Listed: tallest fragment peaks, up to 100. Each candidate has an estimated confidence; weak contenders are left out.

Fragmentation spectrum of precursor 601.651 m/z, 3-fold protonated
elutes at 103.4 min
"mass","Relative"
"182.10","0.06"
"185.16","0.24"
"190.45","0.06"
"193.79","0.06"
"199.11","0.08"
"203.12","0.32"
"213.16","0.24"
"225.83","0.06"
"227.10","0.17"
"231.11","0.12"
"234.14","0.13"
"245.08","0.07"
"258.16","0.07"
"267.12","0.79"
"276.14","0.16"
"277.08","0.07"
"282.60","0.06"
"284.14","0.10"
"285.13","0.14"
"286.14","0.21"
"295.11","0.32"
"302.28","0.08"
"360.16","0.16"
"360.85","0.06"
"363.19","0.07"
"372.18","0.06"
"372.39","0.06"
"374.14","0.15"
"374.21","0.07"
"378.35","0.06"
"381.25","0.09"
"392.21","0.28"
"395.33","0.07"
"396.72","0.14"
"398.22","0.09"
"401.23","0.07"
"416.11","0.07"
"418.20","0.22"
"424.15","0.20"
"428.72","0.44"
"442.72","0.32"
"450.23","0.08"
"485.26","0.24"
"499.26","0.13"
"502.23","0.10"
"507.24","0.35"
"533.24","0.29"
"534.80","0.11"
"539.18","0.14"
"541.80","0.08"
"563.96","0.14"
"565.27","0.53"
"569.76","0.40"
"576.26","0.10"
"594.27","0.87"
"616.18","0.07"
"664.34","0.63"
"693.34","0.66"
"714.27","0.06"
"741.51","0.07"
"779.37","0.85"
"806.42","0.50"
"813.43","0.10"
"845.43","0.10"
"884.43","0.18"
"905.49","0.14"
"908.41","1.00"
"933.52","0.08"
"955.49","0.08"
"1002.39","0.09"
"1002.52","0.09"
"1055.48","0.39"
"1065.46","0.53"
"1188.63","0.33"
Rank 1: IPEM(+15.99)KPWVIVSN(+0.98)GTSK [0.95]
Modified residues: oxidation on M4 and deamidation on N12
Elemental formula: C81H131N19O25S
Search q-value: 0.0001
Protein match: Aspartate/prephenate aminotransferase (CT0966, Q8KDS8)
Residues: 228-243
Measured neutral mass: 1801.931 Da
Residues whose order the peaks leave open: P2-K5, P6-W7, G13-T14, S15-K16
Peak labels: 234.14 = y2; 392.21 = y4; 507.24 = y5; 594.27 = y6; 693.34 = y7; 806.42 = y8; 905.49 = y9; 1188.63 = y11; 845.43 = y15++; 563.96 = y15+++; 499.26 = b8++; 374.21 = y4-H2O; 576.26 = y6-H2O; 813.43 = y15-CH4SO++; 933.52 = b8-CH4SO; 374.14 = internal PEM(+15.99); 502.23 = internal PEM(+15.99)K

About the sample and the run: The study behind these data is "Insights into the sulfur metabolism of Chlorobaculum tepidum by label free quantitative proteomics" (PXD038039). Sample from Chlorobaculum tepidum TLS. Sample conditions: material: whole cell lysate; time: 20 hours post incubation. Digestion enzyme: trypsin. The experiment used HCD for fragmentation.